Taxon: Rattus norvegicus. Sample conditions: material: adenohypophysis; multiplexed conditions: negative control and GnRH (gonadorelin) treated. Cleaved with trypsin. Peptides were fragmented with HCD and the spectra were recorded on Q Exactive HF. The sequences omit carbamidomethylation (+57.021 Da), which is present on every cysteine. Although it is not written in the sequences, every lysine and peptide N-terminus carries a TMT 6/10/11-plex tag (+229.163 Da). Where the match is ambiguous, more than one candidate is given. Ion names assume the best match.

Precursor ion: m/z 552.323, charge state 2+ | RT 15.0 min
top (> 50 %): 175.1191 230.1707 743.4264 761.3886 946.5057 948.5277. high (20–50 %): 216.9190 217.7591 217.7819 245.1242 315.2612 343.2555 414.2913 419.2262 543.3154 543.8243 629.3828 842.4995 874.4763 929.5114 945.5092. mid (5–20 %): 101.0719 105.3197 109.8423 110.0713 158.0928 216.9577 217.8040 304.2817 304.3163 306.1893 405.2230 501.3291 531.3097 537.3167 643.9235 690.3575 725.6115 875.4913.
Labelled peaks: 101.0719: Q immonium | 158.0928: y_1-NH3 | 175.1191: y_1 | 230.1707: whole tag | 245.1242: y_2-NH3 | 315.2612: a_1 | 343.2555: b_1 | 414.2913: b_2 | 501.3291: b_3 | 543.3154: parent-H2O++ | 629.3828: b_4 | 690.3575: y_6 | 743.4264: b_5 | 761.3886: y_7 | 842.4995: b_6 | 929.5114: b_7
Candidates, best first: {"LASQNVSR": 0.99}
Mods: only the fixed ones
Elemental formula: C43[13C]4H83N14[15N]O15
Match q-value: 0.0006
Protein's organism: Rattus norvegicus
Precursor neutral mass: 1102.631 Da
Order not shown by the fragments: none